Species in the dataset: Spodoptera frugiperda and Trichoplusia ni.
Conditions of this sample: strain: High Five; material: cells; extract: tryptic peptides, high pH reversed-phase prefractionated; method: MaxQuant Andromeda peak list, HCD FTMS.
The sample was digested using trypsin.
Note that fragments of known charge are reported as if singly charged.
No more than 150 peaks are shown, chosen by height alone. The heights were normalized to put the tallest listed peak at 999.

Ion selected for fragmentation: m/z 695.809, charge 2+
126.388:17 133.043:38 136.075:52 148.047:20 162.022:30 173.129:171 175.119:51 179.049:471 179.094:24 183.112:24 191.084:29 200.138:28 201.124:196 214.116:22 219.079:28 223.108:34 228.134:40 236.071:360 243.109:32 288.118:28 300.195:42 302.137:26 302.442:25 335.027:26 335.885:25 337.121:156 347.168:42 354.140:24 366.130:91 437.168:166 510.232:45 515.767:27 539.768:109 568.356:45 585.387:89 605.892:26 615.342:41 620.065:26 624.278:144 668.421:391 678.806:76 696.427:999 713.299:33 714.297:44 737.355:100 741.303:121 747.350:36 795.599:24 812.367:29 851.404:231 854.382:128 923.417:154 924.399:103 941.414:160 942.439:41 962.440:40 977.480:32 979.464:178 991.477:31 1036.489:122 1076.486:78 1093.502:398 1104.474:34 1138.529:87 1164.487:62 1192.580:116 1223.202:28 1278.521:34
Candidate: INC(cam)SEHLSITGC(cam) (almost certain, 99%)
Formula: C55H91N17O21S2 | Observed mass: 1389.603 Da | Stretches of unproven order: I1-N2, C3-H6
Fragment ions: imm C(cam) 133.043, y1 179.049, a2 200.138, b2 228.134, y2 236.071, y3 337.121, int SEH 354.140, a6 713.299, b6 741.303, b7 854.382, b8 941.414, b9-H2O 1036.489, b10-NH3 1138.529